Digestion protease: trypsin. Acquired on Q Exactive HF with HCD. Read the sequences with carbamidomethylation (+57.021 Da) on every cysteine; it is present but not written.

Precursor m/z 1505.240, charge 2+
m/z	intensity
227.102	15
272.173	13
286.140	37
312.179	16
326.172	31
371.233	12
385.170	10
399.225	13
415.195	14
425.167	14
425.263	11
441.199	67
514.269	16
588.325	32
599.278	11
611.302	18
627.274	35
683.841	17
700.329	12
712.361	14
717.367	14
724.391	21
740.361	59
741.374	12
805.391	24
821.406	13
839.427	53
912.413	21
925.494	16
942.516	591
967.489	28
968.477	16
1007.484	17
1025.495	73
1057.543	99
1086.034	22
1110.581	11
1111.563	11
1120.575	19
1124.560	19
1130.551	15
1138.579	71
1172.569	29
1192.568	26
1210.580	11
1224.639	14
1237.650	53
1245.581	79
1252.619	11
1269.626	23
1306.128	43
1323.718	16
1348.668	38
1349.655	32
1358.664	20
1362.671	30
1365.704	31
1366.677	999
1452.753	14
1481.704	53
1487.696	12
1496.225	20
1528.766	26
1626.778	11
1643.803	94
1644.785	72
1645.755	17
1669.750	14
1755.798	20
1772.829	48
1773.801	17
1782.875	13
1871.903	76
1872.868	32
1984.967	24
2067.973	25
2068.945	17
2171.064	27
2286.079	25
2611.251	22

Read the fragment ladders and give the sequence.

The neutral mass is 3008.465 Da for the 2+ precursor at m/z 1505.240.

The y series is read from the C-terminus and starts from water plus a proton (19.018):
y2 312.179: +293.161 = a gap that could be H + R
y3 425.263: +113.084 = L/I
y4 588.325: +163.062 = Y
y5 717.367: +129.042 = E
y7 942.516: +225.149 = a gap that could be K + P
y8 1057.543: +115.027 = D
y9 1172.569: +115.026 = D
y10 1269.626: +97.057 = P
y11 1366.677: +97.051 = P
y12 1481.704: +115.027 = D
y14 1772.829: +291.125 = a gap that could be Q + Y
y15 1871.903: +99.074 = V
y16 1984.967: +113.064 = L/I
y17 2171.064: +186.097 = W
y18 2286.079: +115.015 = D
y? 2611.251: +325.172 = residues not identified by this step
End of the y ladder to MH+: 398.22 = residues not identified by this step

b series | from N-terminus | start H+ (1.007):
b? 286.140: +285.133 = a gap that could be E + R, or V + W
b? 399.225: +113.085 = L/I
b? 724.391: +325.166 = residues not identified by this step
b? 1025.495: +301.104 = a gap that could be D + W
b? 1138.579: +113.084 = L/I
b? 1237.650: +99.071 = V
b? 1365.704: +128.054 = Q
b? 1528.766: +163.062 = Y
b? 1643.803: +115.037 = D
b? 2067.973: +424.170 = residues not identified by this step

Putting the steps together: <285.133>L<325.166>DWLVQYDPPDD<225.149>EYL<293.161>. This is not a full sequence. Leu and Ile weigh the same, so both are written L.

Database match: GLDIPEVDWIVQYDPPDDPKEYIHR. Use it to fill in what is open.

285.133 = GLD (calculated 285.132)
325.166 = PEV (calculated 325.164)
225.149 = PK (calculated 225.148)
293.161 = HR (calculated 293.160)
The whole peptide comes to 3008.456 Da, against 3008.465 measured.

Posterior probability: 99%
Peak labels: 227.10 [internal PE], 286.14 [b3+], 312.18 [y2+], 326.17 [internal DIP], 371.23 [a4+], 399.23 [b4+], 415.20 [internal DWI], 425.17 [internal DPPD], 425.26 [y3+], 441.20 [internal PEVD], 514.27 [internal VDWI], 588.33 [y4+], 627.27 [internal PEVDW], 717.37 [y5+], 724.39 [b7+], 740.36 [internal PEVDWI], 821.41 [b8-H2O+], 925.49 [y7-NH3+], 942.52 [y7+], 1007.48 [b9-H2O+], 1025.50 [b9+], 1057.54 [y8+], 1086.03 [y17++], 1110.58 [a10+], 1120.58 [b10-H2O+], 1138.58 [b10+], 1172.57 [y9+], 1237.65 [b11+], 1269.63 [y10+], 1306.13 [y21++], 1348.67 [b12-NH3+], 1349.66 [b23++], 1362.67 [y22++], 1365.70 [b12+], 1366.68 [y11+], 1481.70 [y12+], 1496.23 [prec-H2O++], 1528.77 [b13+], 1626.78 [b14-NH3+], 1643.80 [b14+], 1755.80 [y14-NH3+], 1772.83 [y14+], 1871.90 [y15+], 1984.97 [y16+], 2067.97 [b18+], 2171.06 [y17+], 2286.08 [y18+], 2611.25 [y21+]